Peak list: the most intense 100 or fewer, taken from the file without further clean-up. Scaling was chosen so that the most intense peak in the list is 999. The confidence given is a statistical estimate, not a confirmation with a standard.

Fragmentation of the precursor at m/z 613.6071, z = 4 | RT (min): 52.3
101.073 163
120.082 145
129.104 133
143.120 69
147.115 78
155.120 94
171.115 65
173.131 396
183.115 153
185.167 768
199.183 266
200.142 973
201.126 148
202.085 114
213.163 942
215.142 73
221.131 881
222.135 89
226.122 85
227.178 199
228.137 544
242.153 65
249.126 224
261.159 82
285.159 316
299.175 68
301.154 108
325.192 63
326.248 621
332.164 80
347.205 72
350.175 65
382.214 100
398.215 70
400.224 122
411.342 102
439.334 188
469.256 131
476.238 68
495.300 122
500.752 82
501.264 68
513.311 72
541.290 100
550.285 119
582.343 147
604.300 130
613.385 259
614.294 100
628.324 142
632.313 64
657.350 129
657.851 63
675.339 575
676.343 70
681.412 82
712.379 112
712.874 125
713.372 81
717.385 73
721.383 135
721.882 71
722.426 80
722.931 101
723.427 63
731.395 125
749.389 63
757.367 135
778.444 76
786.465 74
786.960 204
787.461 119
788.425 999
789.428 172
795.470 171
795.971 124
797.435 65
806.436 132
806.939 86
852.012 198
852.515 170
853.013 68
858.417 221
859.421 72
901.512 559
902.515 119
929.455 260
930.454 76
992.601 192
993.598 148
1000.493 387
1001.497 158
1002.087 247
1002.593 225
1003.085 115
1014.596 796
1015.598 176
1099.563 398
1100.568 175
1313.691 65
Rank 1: TFTVSNVIQQVNKPTLVIAHNK
Posterior probability: 99%
Runners-up: none
Modifications: none
Molecular formula: C110H183N31O32
Calculated mass: 2450.3645 Da
Intensity explained: 28%
Bond coverage: 12 of 21
Organism: Carnobacterium maltaromaticum
Observed mass: 2450.399 Da
Annotation: 101.073 is imm. Q, 120.082 is imm. F, 129.104 is y1-H2O, 147.115 is y1, 221.131 is a2, 222.135 is a2 isotope, 249.126 is b2, 261.159 is y2, 301.154 is internal VSN, 326.248 is internal LVI, 332.164 is b3-H2O, 350.175 is b3, 398.215 is y3, 400.224 is internal VSNV, 469.256 is y4, 582.343 is y5, 632.313 is b6-H2O, 681.412 is y6, 722.931 is y13-NH3(2+), 723.427 is y13-NH3(2+) isotope, 749.389 is b7, 786.465 is y14-H2O(2+), 786.960 is y14-NH3(2+), 787.461 is y14-NH3(2+) isotope, 795.470 is y14(2+), 795.971 is y14(2+) isotope, 852.012 is y15(2+), 852.515 is y15(2+) isotope, 853.013 is y15(2+) 2nd isotope, 992.601 is y9, 993.598 is y9 isotope, 1002.087 is y18(2+), 1002.593 is y18(2+) isotope, 1313.691 is b12-H2O
Another precursor seems to contribute: NLGIQTIVAATESGHTAR (3+, m/z 613.67): 228.137 is b2, 285.159 is b3, 347.205 is y3, 541.290 is y5, 628.324 is y6, 757.367 is y7, 858.417 is y8, 929.455 is y9, 1000.493 is y10, 1099.563 is y11

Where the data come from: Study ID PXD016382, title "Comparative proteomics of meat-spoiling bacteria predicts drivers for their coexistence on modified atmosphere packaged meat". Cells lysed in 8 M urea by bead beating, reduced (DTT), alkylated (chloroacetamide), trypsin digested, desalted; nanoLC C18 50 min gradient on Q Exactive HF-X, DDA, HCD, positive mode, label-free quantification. Experimental condition: material: bacterial cells; medium: meat simulation medium; time: exponential growth phase. Protease used: trypsin. How were the spectra acquired? On Q Exactive HF-X, using HCD.